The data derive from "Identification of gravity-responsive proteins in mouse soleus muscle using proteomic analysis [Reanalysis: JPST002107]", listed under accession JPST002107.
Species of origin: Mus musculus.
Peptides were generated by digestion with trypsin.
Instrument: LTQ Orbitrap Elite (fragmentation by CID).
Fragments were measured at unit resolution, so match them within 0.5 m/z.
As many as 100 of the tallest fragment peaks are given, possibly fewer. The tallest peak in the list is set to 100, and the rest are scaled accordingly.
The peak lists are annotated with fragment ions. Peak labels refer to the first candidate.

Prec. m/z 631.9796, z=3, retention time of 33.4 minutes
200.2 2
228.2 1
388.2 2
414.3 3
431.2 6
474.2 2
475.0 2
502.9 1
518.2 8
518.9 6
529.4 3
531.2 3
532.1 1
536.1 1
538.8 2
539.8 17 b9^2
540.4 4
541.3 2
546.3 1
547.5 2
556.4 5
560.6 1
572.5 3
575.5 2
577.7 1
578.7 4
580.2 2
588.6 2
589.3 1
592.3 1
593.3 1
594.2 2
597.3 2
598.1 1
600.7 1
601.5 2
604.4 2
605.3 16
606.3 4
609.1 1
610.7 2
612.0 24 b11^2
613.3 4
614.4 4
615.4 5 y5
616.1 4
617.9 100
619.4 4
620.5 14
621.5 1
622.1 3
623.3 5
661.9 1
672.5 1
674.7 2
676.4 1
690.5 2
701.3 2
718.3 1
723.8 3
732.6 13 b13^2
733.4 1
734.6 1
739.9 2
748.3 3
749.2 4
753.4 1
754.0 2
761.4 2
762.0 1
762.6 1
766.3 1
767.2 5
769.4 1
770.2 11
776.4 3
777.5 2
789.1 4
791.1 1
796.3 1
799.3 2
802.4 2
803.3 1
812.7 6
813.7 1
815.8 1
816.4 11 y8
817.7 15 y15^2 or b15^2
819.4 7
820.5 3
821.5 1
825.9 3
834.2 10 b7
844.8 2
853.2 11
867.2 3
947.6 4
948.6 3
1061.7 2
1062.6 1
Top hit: IM[+15.9949]VDMLDEDGSGK[+57.0215]LGLK (less likely) / IMVDM[+15.9949]LDEDGSGK[+57.0215]LGLK (less likely)